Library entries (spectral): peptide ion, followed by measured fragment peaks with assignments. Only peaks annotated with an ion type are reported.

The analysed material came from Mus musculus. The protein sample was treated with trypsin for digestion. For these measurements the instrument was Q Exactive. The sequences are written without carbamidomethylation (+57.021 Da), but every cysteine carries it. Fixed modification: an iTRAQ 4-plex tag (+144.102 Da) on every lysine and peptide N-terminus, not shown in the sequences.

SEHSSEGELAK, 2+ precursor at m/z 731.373
110.0710 76 <immonium H>
145.1090 31 <whole tag>
204.1460 13 <a1>
225.0980 15 <internal HS>
232.1400 28 <b1>
249.0980 8 <internal EH-H2O>
267.1080 11 <internal EH>
291.2150 100 <y1>
333.1890 16 <a2>
336.1300 11 <internal EHS-H2O>
354.1410 9 <internal EHS>
361.1840 36 <b2>
362.2510 65 <y2>
441.1760 7 <internal EHSS>
470.2470 38 <a3>
475.3360 32 <y3>
498.2420 27 <b3>
567.2630 11 <b4-H2O>
585.2780 11 <b4>
604.3790 10 <y4>
654.2970 14 <b5-H2O>
661.4000 39 <y5>
722.3730 6 <parent-H2O++>
772.4320 6 <y6-H2O>
783.3430 6 <b6-H2O>
790.4440 7 <y6>
801.3490 7 <b6>
877.4720 27 <y7>
946.4980 7 <y8-H2O>
959.4120 5 <a8>
964.5070 41 <y8>
969.4060 6 <b8-H2O>
987.4160 19 <b8>
1100.4969 5 <b9>
Confidence: high

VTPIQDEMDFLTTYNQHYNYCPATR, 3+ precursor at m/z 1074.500
110.0710 72 <immonium H>
120.0810 83 <immonium F>
136.0760 32 <immonium Y>
145.1090 68 <whole tag>
175.1190 26 <y1>
183.1490 47 <internal PI-CO>
211.1440 23 <internal PI>
216.1810 37 <a1>
244.0920 37 <internal QD>
244.1780 51 <b1>
245.0770 38 <internal DE>
247.0750 21 <internal MD>
261.0880 19 <internal EM>
301.1280 28 <internal HY>
339.2020 26 <internal PIQ>
345.2250 64 <b2>
373.1350 32 <internal QDE>
427.2290 36 <y4-NH3>
444.2570 85 <y4>
454.2300 28 <internal PIQD>
555.3640 51 <b4>
604.2870 57 <y5>
767.3510 39 <y6>
798.4460 33 <b6>
881.3940 71 <y7>
927.4910 38 <b7>
1044.4580 100 <y8>
1173.5560 62 <b9>
1181.5179 29 <y9>
1423.6260 27 <y11>
Confidence: high

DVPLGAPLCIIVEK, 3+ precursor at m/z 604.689
102.0550 8 <immonium E>
133.0430 11 <immonium C(cam)>
145.1090 10 <whole tag>
183.1490 16 <internal PL-CO>
211.1440 12 <internal PL>
246.1270 13 <internal LC-CO>
260.1360 11 <b1>
274.1220 8 <internal LC>
291.2150 70 <y1>
339.2030 7 <internal PLGA>
359.2050 38 <b2>
371.1740 19 <internal PLC>
387.2060 6 <internal LCI>
402.2460 18 <y2-H2O>
420.2570 47 <y2>
456.2580 8 <b3>
519.3260 54 <y3>
569.3430 12 <b4>
626.3640 45 <b5>
632.4110 44 <y4>
669.4050 10 <a6>
697.4010 100 <b6>
745.4940 16 <y5>
905.5250 17 <y6>
907.5340 12 <b8>
1067.5630 6 <b9>
Confidence: high